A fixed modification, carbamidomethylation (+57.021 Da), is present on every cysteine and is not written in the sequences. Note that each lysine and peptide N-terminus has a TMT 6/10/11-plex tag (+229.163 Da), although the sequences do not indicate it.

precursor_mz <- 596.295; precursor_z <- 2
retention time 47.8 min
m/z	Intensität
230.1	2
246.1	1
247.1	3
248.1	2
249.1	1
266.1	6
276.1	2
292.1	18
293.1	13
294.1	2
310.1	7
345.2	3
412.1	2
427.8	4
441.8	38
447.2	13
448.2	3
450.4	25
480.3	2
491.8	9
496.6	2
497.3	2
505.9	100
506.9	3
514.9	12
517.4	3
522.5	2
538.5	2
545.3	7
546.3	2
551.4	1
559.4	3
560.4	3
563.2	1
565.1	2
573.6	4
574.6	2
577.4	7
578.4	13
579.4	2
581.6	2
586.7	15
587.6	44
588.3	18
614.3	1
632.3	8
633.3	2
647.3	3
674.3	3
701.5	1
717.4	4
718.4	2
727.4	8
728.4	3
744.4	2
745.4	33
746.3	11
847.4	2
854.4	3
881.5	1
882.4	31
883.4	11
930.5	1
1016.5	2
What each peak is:
m/z 310.1: y2 +QY
m/z 447.2: y3 +H
m/z 560.4: y4 +I
m/z 647.3: y5 +S
m/z 345.2: b1 +D
m/z 545.3: b3 +AE
m/z 632.3: b4 +S
m/z 745.4: b5 +I
m/z 882.4: b6 +H
m/z 441.8: b6++
m/z 505.9: b7++ +Q
m/z 292.1: y2-H2O
m/z 727.4: b5-H2O
m/z 517.4: a3
m/z 717.4: a5
m/z 587.6: parent-H2O++
m/z 448.2: y3 isotope
m/z 546.3: b3 isotope
m/z 633.3: b4 isotope
m/z 728.4: b5-H2O isotope
m/z 746.3: b5 isotope
m/z 883.4: b6 isotope
Sequence: DAESIHQY
Chance of being right: 0.99
Calculated monoisotopic mass: 1190.5771 Da
Intensity explained: 66%
Protein: Puromycin-sensitive aminopeptidase (NPEPPS, P55786)
Organism: Homo sapiens
Order not shown by the fragments: A2-E3

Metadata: The sample derives from Homo sapiens. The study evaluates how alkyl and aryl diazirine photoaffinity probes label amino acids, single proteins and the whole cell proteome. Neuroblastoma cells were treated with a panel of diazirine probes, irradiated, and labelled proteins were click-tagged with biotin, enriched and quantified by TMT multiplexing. Conditions of this sample: strain: SK-N-SH; material: cells; extract: streptavidin enrichment of probe-labelled proteins, tryptic peptides; fraction: fraction 1. Protein digestion was performed with trypsin. Tandem mass spectra were obtained on Orbitrap Fusion by means of CID fragmentation. Expect fragment mass errors of up to 0.5 m/z.